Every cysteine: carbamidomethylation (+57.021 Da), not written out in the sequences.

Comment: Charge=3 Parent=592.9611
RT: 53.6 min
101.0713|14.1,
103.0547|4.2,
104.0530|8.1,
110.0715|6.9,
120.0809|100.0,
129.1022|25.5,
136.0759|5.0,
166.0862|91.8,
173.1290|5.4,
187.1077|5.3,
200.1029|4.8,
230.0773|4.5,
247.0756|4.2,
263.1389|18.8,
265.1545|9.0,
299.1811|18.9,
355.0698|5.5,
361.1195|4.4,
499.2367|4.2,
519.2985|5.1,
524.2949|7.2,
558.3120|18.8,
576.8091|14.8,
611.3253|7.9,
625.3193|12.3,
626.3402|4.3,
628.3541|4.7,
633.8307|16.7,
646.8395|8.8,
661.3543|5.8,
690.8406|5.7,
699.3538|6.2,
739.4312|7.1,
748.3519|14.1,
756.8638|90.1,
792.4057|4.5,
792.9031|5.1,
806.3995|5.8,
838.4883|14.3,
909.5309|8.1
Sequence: AARPQSKVAQDNMDVF (99%)
Theoretical neutral mass: 1775.8625 Da; Precursor error: -0.6 ppm; Intensity explained: 77%; Cleavages seen: 11 of 15; Source protein: Catenin alpha-2 (CTNNA2, P26232); Position in protein: 470-485; Precursor neutral mass: 1775.861 Da
Interpreted peaks: Q immonium at 101.0713; M immonium at 104.0530; F immonium at 120.0809; y1 at 166.0862; internal-AQ at 200.1029; internal-DN at 230.0773; internal-MD at 247.0756; y2 at 265.1545; b3 at 299.1811; internal-DNM at 361.1195; b10++ at 519.2985; b5 at 524.2949; b11++ at 576.8091; b6 at 611.3253; b12-NH3++ at 625.3193; b12++ at 633.8307; b13-NH3++ at 690.8406; b13++ at 699.3538; b14-NH3++ at 748.3519; b14++ at 756.8638; b15++ at 806.3995; b8 at 838.4883; b9 at 909.5309

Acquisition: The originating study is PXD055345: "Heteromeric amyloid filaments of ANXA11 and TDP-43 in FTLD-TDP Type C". organism=Homo sapiens. Recorded for this sample: material: prefrontal cortex, sarkosyl-insoluble filament extract; clinical group: FTLD-TDP type C; extract: sarkosyl-insoluble, chymotrypsin digest; fraction: 2. Protease used: chymotrypsin. Recorded with HCD fragmentation (instrument: Q Exactive Plus).